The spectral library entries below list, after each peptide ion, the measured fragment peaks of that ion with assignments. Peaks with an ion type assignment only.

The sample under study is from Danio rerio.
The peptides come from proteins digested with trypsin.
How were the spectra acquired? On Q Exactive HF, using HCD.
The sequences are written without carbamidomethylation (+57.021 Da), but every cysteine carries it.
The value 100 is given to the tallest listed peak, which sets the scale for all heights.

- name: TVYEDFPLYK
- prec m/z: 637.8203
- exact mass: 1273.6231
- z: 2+
120.081[70] (immonium F)
129.102[47] (y1-H2O)
130.087[18] (y1-NH3)
136.076[62] (immonium Y)
147.113[38] (y1)
173.129[100] (a2)
201.124[37] (b2)
310.176[7] (y2)
520.318[24] (y4)
629.307[12] (precursor-NH3²⁺)
667.382[9] (y5)
782.415[9] (y6)
911.454[11] (y7)
1074.520[25] (y8)
END
Confidence in the match: secure

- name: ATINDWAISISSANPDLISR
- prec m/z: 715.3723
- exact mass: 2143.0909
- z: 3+
145.097[10] (a2)
159.092[8] (immonium W)
173.093[15] (b2)
175.120[17] (y1)
262.152[12] (y2)
268.167[12] (b3-H2O)
343.163[12] (internal IND)
350.704[22] (y6²⁺)
375.234[10] (y3)
416.158[7] (internal NDW)
488.318[27] (y4)
515.248[9] (b5)
603.351[12] (y5)
683.316[7] (b6-H2O)
700.401[100] (y6)
754.352[14] (b7-H2O)
772.357[14] (b7)
797.415[10] (y7-NH3)
814.443[60] (y7)
867.435[9] (b8-H2O)
885.476[37] (y8)
954.479[17] (b9-H2O)
972.504[37] (y9)
1042.515[7] (y10-NH3)
1059.545[63] (y10)
1172.626[8] (y11)
1259.660[13] (y12)
END
Confidence in the match: secure